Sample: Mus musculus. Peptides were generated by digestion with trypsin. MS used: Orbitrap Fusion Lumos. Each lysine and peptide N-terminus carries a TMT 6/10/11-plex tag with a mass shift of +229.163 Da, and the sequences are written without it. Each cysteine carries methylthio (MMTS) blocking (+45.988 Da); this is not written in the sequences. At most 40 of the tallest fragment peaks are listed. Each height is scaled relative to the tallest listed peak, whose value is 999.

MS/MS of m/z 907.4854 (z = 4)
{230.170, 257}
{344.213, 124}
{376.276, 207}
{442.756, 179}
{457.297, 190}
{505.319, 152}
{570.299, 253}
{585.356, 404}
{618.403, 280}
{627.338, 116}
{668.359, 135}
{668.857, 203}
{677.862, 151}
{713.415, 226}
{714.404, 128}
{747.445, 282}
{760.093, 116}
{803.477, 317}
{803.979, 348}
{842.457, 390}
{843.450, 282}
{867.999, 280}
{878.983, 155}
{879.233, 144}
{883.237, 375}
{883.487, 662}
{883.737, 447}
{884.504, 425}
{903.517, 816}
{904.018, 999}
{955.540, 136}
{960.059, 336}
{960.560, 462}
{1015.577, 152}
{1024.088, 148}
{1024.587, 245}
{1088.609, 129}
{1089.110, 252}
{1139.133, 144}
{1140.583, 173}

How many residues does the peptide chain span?
Residues: 25.

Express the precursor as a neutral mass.
(m/z − 1.00728) × 4 = 3625.912 Da.

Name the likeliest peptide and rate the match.
NLQQEIS(ph)DLTEQIAEGGKHIHELEK
Conf.: 95%

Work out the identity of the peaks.
230.170 -> intact tag; 344.213 -> b1; 376.276 -> y1; 442.756 -> y5^2; 457.297 -> b2; 505.319 -> y2; 585.356 -> b3; 618.403 -> y3; 713.415 -> b4; 747.445 -> y4; 803.477 -> y10^2; 803.979 -> y10^2 isotope; 842.457 -> b5; 867.999 -> y11^2; 884.504 -> y5; 903.517 -> y12^2; 904.018 -> y12^2 isotope; 955.540 -> b6; 960.059 -> y13^2; 960.560 -> y13^2 isotope; 1015.577 -> y14-NH3^2; 1024.088 -> y14^2; 1024.587 -> y14^2 isotope; 1088.609 -> y15^2; 1089.110 -> y15^2 isotope; 1139.133 -> y16^2

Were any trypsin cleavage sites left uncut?
1 (after K18).

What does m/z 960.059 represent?
It is y13^2 at m/z 960.059: the last 13 residues (IAEGGKHIHELEK), charge 2+.

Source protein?
Myosin-4 (Myh4, Q5SX39), residues 1508 to 1532 (shared; other genes: 1).

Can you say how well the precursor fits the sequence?
Error in ppm: +4.5 (calculated m/z 907.4813).